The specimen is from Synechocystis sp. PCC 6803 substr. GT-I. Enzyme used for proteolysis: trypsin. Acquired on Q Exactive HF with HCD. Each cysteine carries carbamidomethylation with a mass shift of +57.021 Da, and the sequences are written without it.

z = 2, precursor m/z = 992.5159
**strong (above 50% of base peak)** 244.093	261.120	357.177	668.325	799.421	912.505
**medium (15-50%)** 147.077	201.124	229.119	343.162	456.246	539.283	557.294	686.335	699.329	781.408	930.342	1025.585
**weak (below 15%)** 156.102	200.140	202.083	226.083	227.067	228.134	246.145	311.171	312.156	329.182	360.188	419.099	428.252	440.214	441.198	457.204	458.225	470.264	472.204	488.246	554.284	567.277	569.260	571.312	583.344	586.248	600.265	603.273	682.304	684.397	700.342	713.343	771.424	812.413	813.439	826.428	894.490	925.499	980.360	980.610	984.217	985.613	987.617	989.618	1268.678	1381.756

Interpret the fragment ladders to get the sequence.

The precursor's neutral mass is 1983.017 Da, given m/z 992.5159 and charge 2+.

Take water plus a proton (19.018) as the start and read the y series from the C-terminus:
y1 147.077: +128.059 = Q
y2 261.120: +114.043 = N
y3 360.188: +99.068 = V
y4 488.246: +128.058 = Q
y5 603.273: +115.027 = D
MH+ exceeds the last y ion by 1380.75, corresponding to an unassigned stretch

Starting from a proton (1.007), the b series reads from the N-terminus:
b2 229.119: +228.112 = perhaps D + L/I, or E + V, or M + P (order unknown)
b3 357.177: +128.058 = Q
b4 456.246: +99.069 = V
b5 557.294: +101.048 = T
b6 686.335: +129.041 = E
b7 799.421: +113.086 = L/I
b8 912.505: +113.084 = L/I
b9 1025.585: +113.080 = L/I
b11 1268.678: +243.093 = perhaps D + Q, or E + N, or G + W (order unknown)
b12 1381.756: +113.078 = L/I

Partial sequence: [gap 228.112]QVTELLL[gap 243.093]LDQVNQ. Leu and Ile weigh the same, so both are written L.

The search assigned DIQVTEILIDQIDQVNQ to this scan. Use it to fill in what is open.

228.112: DI, 228.111 by calculation
243.093: DQ, 243.086 by calculation
Whole peptide: calculated 1983.016 Da, measured 1983.017.

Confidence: 0.99
What each peak is:
y1	147.077
y2	261.120
y3	360.188
y4	488.246
y5	603.273
b2	229.119
b3	357.177
b4	456.246
b5	557.294
b6	686.335
b7	799.421
b8	912.505
b9	1025.585
b11	1268.678
b12	1381.756
y2-NH3	244.093
y3-NH3	343.162
y5-NH3	586.248
y6-NH3	699.329
b5-H2O	539.283
b6-H2O	668.325
b7-H2O	781.408
b8-H2O	894.490
a2	201.124
a3	329.182
a4	428.252
a7	771.424
internal-QV-CO	200.140
internal-QV	228.134
internal-DQVN	457.204
internal-QVTE	458.225
internal-LIDQ	470.264
internal-DQID	472.204